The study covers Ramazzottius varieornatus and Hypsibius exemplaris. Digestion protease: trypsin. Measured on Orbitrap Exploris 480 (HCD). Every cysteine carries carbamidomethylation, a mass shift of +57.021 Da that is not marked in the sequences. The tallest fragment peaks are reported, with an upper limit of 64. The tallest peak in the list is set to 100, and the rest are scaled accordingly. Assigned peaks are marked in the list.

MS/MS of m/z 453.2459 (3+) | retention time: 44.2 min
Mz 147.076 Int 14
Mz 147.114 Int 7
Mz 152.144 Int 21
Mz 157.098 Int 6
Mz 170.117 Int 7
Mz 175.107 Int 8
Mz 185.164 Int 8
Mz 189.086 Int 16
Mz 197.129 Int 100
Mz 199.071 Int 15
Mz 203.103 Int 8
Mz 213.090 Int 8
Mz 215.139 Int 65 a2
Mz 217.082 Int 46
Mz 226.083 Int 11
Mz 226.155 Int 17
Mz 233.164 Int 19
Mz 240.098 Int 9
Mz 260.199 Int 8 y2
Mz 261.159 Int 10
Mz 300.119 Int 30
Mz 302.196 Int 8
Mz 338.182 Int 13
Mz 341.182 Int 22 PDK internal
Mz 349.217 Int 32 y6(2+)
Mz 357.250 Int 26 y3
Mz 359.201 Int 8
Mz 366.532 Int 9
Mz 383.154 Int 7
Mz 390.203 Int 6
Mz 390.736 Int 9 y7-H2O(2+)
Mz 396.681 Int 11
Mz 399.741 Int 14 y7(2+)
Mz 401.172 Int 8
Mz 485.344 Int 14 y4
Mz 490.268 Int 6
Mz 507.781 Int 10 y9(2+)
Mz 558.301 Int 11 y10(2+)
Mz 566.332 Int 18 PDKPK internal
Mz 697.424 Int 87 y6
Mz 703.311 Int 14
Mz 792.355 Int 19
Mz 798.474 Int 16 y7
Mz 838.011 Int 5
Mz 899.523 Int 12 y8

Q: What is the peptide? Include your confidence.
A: EITDTTPDKPKL, probability 0.99